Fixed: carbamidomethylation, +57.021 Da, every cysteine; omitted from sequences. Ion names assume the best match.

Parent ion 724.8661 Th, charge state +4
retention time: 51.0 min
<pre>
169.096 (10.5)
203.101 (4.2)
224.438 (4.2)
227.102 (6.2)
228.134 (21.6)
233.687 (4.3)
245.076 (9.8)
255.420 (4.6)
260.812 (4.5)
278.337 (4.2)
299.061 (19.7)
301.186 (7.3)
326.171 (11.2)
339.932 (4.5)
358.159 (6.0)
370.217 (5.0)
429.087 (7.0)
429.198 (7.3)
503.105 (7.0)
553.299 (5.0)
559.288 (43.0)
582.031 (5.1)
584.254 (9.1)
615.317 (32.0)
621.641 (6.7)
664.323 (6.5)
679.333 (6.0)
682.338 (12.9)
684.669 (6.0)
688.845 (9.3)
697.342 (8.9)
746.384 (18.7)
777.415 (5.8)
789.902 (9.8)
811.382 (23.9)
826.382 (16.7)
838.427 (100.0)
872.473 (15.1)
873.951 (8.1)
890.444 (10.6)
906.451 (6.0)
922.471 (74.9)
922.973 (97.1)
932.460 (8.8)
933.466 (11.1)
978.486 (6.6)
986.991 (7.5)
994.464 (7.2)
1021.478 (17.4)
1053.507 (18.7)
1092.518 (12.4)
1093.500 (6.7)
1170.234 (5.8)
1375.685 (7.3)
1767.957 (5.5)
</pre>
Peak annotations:
| m/z | ion |
|---|---|
| 838.427 | y16^2 |
| 922.973 | y18^2 M+1 |
| 922.471 | y18^2 |
| 559.288 | y16^3 |
| 615.317 | y18^3 |
| 811.382 | b7 |
| 228.134 | b2 |
| 746.384 | y14^2 |
| 1053.507 | b9 |
| 682.338 | b6 |
| 326.171 | int(PEV) |
| 890.444 | y25^3 |
| 169.096 | int(PA) |
| 789.902 | y15^2 |
| 584.254 | int(PEVEE) |
| 697.342 | int(PEVEEL) |
| 873.951 | y17^2 |
| 986.991 | y19^2 |
| 978.486 | y19-17^2 |
| 664.323 | b6-18 |
| 227.102 | int(PE) |
| 358.159 | int(EVE) |
| 906.451 | b8-18 |
| 553.299 | b5 |
| 370.217 | y6^2 |
Peptide candidates: {"VQPEVEELEPAPSGPGQQVADKHELGR": "90%"}
Mods: none | Chemical formula: C124H198N36O44 | Precursor error: -0.3 ppm | Share of listed intensity explained: 70% | Bond coverage: 11 of 26 | Species: Homo sapiens

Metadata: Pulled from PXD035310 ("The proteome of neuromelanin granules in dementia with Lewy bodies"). The sample derives from Homo sapiens. Protease: trypsin. Mass spectrometer Orbitrap Fusion Lumos, fragmentation HCD.